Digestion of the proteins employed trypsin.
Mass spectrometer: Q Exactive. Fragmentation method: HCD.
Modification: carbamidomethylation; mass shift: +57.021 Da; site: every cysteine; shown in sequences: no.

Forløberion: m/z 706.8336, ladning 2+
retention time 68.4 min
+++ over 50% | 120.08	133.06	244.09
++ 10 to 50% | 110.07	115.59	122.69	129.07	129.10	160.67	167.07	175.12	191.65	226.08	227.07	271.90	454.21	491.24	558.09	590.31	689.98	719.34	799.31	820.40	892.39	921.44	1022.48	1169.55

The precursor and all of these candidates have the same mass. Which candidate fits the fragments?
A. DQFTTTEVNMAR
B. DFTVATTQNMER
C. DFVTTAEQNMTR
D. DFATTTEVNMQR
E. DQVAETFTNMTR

DQFTTTEVNMAR, labeled A.

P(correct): 0.99
Fragment assignments: 175.12 -> y1 +R; 491.24 -> y4 +NMA; 590.31 -> y5 +V; 719.34 -> y6 +E; 820.40 -> y7 +T; 921.44 -> y8 +T; 1022.48 -> y9 +T; 1169.55 -> y10 +F; 244.09 -> b2 +DQ; 226.08 -> b2-H2O; 227.07 -> b2-NH3; 120.08 -> imm(F)